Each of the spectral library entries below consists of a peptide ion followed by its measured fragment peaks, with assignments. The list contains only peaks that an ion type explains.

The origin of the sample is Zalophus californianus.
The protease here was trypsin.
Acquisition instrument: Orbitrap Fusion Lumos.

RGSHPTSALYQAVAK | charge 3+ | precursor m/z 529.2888
	136.076|30 (imm Y)
	143.118|6 (internal AV-CO)
	147.113|29 (y1)
	159.077|16 (internal SA)
	171.113|13 (internal AV)
	181.098|6 (internal PT-H2O)
	199.108|9 (internal PT)
	200.140|5 (y2-H2O)
	201.124|5 (y2-NH3)
	218.151|23 (y2)
	219.615|7 (b4^2)
	292.131|8 (internal YQ)
	309.661|17 (b6-H2O^2)
	317.220|9 (y3)
	318.666|12 (b6^2)
	353.178|14 (b7-H2O^2)
	362.183|8 (b7^2)
	388.258|9 (y4)
	388.696|21 (b8-H2O^2)
	397.701|21 (b8^2)
	410.228|36 (a4)
	438.223|100 (b4)
	454.243|32 (b9^2)
	516.317|7 (y5)
	523.285|11 (parent-H2O^3)
	535.777|15 (b10^2)
	574.823|6 (y11^2)
	575.324|7 (y11^2 13C)
	590.802|6 (b11-H2O^2)
	591.301|6 (b11-H2O^2 13C)
	599.805|21 (b11^2)
	626.322|5 (b12-H2O^2)
	635.324|12 (b12^2)
	679.381|24 (y6)
	792.467|12 (y7)
	794.399|9 (b8)
	863.504|11 (y8)
	907.479|14 (b9)
	950.536|29 (y9)
	1051.586|15 (y10)
	1070.542|10 (b10)
Posterior probability: 99%

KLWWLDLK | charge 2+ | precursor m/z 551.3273
	129.103|100 (y1-H2O)
	130.087|17 (y1-NH3)
	147.113|38 (y1)
	159.092|16 (imm W)
	214.193|3 (a2)
	224.177|7 (b2-H2O)
	225.161|6 (b2-NH3)
	242.188|15 (b2)
	260.198|60 (y2)
	342.204|3 (internal LDL)
	375.226|16 (y3)
	400.273|3 (a3)
	410.259|3 (b3-H2O)
	411.243|3 (b3-NH3)
	415.200|15 (internal WLD)
	428.268|8 (b3)
	486.252|10 (internal LWW)
	488.311|19 (y4)
	528.287|4 (internal WLDL)
	542.817|4 (parent-NH3^2)
	601.281|15 (internal WWLD)
	614.347|4 (b4)
	656.380|4 (y5-H2O)
	674.390|26 (y5)
	727.433|4 (b5)
	814.460|2 (a6)
	824.450|2 (b6-H2O)
	825.435|4 (b6-NH3)
	842.459|27 (b6)
	860.471|58 (y6)
	955.538|4 (b7)
	973.554|30 (y7)
Posterior probability: 99%

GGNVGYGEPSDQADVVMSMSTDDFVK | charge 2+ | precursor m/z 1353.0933
	187.071|9 (internal GE)
	193.097|6 (internal GY-CO)
	221.092|8 (internal GY)
	229.093|44 (b3)
	246.181|8 (y2)
	271.142|7 (internal GNV)
	278.112|6 (internal GYG)
	282.108|7 (internal PSD-H2O)
	284.124|7 (internal GEP)
	300.120|18 (internal PSD)
	300.167|29 (a4)
	328.162|12 (b4)
	332.110|6 (internal TDD)
	357.187|8 (a5)
	368.157|24 (b5-NH3)
	378.130|7 (internal DDF)
	385.184|14 (b5)
	393.250|22 (y3)
	407.161|6 (internal SMST)
	419.143|8 (internal STDD)
	428.178|26 (internal PSDQ)
	499.213|15 (internal PSDQA)
	508.276|22 (y4)
	520.253|6 (a6)
	531.219|29 (b6-NH3)
	548.246|12 (b6)
	588.243|11 (b7-NH3)
	614.242|49 (internal PSDQAD)
	623.302|14 (y5)
	706.316|12 (a8)
	716.300|21 (b8-H2O)
	717.286|38 (b8-NH3)
	724.353|25 (y6)
	734.308|25 (b8)
	811.383|63 (y7)
	942.421|30 (y8)
	986.430|13 (y18^2)
	1029.454|90 (y9)
	1142.484|9 (y10-H2O)
	1160.493|100 (y10)
	1259.564|78 (y11)
	1358.629|34 (y12)
	1473.654|32 (y13)
	1544.692|30 (y14)
	1655.718|11 (y15-NH3)
	1672.746|12 (y15)
	1787.768|9 (y16)
	1953.873|13 (y18-H2O)
	1971.858|54 (y18)
Posterior probability: 99%

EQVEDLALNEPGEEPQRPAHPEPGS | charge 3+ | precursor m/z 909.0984
	240.098|57 (b2-H2O)
	241.082|17 (b2-NH3)
	242.113|10 (y3-H2O)
	258.109|52 (b2)
	260.125|100 (y3)
	284.126|10 (internal EPG)
	300.157|16 (internal DLA)
	339.167|41 (b3-H2O)
	340.151|9 (b3-NH3)
	344.147|28 (internal VED)
	357.179|17 (b3)
	387.189|24 (y8-H2O^2)
	413.169|11 (internal EPGE)
	468.206|12 (b4-H2O)
	486.224|29 (b4)
	583.239|23 (b5-H2O)
	623.277|11 (y6)
	784.367|10 (y15-NH3^2)
	792.879|49 (y15^2)
	970.968|10 (y18^2)
	1006.483|11 (y19^2)
	1172.588|48 (y11)
	1301.643|12 (y12)
	1487.693|10 (y14)
	1584.746|56 (y15)
	1827.822|9 (y17)
Posterior probability: 99%